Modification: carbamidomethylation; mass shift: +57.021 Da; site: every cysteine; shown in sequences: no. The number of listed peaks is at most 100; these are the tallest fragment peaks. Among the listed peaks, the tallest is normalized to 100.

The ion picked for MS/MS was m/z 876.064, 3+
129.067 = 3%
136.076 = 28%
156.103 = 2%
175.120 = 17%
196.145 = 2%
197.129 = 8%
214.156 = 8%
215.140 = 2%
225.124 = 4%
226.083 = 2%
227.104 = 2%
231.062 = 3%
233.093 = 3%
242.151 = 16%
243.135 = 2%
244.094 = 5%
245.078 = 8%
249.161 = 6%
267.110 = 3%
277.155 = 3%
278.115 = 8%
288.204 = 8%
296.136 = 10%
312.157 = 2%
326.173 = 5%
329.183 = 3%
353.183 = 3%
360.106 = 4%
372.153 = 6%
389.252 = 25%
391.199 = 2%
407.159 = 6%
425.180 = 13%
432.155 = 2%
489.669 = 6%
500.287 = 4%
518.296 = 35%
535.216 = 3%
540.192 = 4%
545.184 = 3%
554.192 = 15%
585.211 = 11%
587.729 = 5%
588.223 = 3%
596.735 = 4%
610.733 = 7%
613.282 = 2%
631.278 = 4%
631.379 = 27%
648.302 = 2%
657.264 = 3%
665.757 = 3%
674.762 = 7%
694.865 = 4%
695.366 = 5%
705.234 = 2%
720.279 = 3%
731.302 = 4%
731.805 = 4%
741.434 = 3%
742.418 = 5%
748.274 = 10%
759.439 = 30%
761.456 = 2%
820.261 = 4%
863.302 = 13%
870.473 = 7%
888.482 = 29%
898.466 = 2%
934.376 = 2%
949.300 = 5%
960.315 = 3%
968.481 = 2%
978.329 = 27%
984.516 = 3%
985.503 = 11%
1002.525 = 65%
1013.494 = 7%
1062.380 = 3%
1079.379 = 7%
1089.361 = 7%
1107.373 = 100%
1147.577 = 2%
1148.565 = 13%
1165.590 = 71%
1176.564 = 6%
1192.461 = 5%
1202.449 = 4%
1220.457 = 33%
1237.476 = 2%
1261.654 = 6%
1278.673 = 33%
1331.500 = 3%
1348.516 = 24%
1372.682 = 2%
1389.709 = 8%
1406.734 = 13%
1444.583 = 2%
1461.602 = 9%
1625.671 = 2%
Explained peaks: 136.076 [immonium Y], 175.120 [y1], 197.129 [int. TL-H2O], 214.156 [int. IQ-CO], 215.140 [int. TL], 225.124 [int. EI-H2O], 226.083 [int. NE-H2O], 231.062 [int. DD], 242.151 [int. IQ], 243.135 [int. EI], 244.094 [int. NE], 245.078 [int. DE], 249.161 [int. LY-CO], 267.110 [int. HE], 277.155 [int. LY], 278.115 [int. YN], 288.204 [y2], 296.136 [b3], 360.106 [int. DDE], 372.153 [int. NEQ], 389.252 [y3], 391.199 [int. LYN], 407.159 [int. YNE], 425.180 [b4], 432.155 [b7++], 489.669 [b8++], 500.287 [y4-H2O], 518.296 [y4], 535.216 [int. YNEQ], 545.184 [b9-H2O++], 554.192 [b9++], 585.211 [b5], 610.733 [b10++], 631.379 [y5], 665.757 [b11-H2O++], 674.762 [b11++], 694.865 [y11-H2O++], 695.366 [y11-H2O++ isotope], 720.279 [a6], 731.302 [b12++], 731.805 [b12++ isotope], 741.434 [y6-H2O], 742.418 [y6-NH3], 748.274 [b6], 759.439 [y6], 863.302 [b7], 870.473 [y7-H2O], 888.482 [y7], 934.376 [b15++], 960.315 [b8-H2O], 978.329 [b8], 984.516 [y8-H2O], 985.503 [y8-NH3], 1002.525 [y8], 1079.379 [a9], 1089.361 [b9-H2O], 1107.373 [b9], 1147.577 [y9-H2O], 1148.565 [y9-NH3], 1165.590 [y9], 1192.461 [a10], 1202.449 [b10-H2O], 1220.457 [b10], 1261.654 [y10-NH3], 1278.673 [y10], 1331.500 [b11-NH3], 1348.516 [b11], 1389.709 [y11-NH3], 1406.734 [y11], 1444.583 [b12-NH3], 1461.602 [b12]
Possible peptides:
1) SAHECYDDEIQLYNEQIETLR (confidence 0.99)
Formula: C111H168N30O42S
Matched intensity: 91%
Bond coverage: 18 of 20
Source protein: Filensin (BFSP1, Q12934)
Position in protein: 255-275
Order not fixed by the main ion series: S1-H3

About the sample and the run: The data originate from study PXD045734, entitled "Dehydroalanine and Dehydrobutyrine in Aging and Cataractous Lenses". Sample origin: Homo sapiens. Conditions of this sample: material: lens fiber cells; extract: urea-insoluble fraction; lens region: inner nucleus. Peptides were produced with trypsin as the protease. Spectra from Q Exactive, fragmentation method HCD.